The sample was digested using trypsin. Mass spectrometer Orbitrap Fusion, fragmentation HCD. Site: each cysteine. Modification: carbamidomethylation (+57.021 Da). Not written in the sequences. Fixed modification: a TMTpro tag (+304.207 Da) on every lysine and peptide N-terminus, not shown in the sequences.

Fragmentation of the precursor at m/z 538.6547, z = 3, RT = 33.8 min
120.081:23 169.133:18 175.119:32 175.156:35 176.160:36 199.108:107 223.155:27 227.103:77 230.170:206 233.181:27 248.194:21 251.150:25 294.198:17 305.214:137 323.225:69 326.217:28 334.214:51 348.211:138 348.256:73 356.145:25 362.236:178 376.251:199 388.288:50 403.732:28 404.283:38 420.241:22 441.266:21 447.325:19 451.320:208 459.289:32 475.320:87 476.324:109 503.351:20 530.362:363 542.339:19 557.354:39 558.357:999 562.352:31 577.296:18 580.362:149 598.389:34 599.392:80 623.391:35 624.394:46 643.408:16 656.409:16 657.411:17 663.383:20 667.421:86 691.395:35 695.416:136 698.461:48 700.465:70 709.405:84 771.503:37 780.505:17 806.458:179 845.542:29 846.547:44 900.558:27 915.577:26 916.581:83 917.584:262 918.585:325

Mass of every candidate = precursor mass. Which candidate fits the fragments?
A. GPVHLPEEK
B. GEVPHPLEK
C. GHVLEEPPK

A, i.e. GPVHLPEEK. In terms of matched b and y ions, the counts are 10 for A, 4 for B and 2 for C.

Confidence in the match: 99%
Peak assignments: b3 558.357 | a3 530.362 | y1 451.320 | y4 806.458 | b1 362.236 | y2 580.362 | b4^2+ 348.211 | tag ion 305.214 | b4 695.416 | internal PE-CO 199.108 | a4 667.421 | y3 709.405 | internal PE 227.103 | y3-H2O 691.395 | b2 459.289 | y2-H2O 562.352 | y4^2+ 403.732 | internal HL-CO 223.155 | internal HL 251.150 | internal PEE 356.145